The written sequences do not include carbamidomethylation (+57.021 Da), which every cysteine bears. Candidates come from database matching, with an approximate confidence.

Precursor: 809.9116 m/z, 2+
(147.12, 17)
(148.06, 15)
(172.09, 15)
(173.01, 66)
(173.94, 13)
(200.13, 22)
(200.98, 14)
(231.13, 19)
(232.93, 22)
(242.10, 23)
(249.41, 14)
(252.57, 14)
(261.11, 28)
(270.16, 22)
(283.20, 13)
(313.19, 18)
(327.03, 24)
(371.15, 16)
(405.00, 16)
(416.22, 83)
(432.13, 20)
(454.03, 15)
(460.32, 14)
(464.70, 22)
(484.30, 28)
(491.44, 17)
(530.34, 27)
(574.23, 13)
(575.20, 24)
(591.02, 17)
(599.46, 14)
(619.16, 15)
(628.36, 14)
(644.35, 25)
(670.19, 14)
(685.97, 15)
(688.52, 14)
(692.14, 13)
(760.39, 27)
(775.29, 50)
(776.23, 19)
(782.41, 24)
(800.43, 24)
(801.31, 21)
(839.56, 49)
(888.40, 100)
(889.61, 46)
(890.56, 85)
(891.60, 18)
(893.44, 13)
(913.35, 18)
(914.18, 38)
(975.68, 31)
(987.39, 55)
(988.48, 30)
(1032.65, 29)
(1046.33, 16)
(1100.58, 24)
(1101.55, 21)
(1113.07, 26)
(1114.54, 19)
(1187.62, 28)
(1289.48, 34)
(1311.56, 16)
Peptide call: MEGNSLVLMVEPTAK 99%
Modifications: none
Chemical formula: C69H119N17O23S2
Bond coverage: 9 of 14
Protein: Translation initiation factor IF-3 (infC, D6GPX8)
Location: 178-192
Protein's organism: Filifactor alocis
Measured neutral mass: 1617.809 Da
Matched peaks: [(147.12, "y1"), (416.22, "y4"), (644.35, "y6"), (775.29, "y7"), (888.40, "y8"), (987.39, "y9"), (1100.58, "y10"), (1187.62, "y11"), (261.11, "b2"), (432.13, "b4"), (200.13, "y2-18"), (776.23, "y7+i"), (988.48, "y9+i"), (1101.55, "y10+i")]

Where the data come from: Biological source: Filifactor alocis. Conditions of this sample: material: cells; medium: fastidious anaerobe agar; time: 3 days; extract: tryptic digest (PreOmics iST). The protease here was trypsin. Fragmentation was carried out by HCD, with Orbitrap Fusion as the instrument. Fragments were measured at unit resolution, so match them within 0.5 m/z.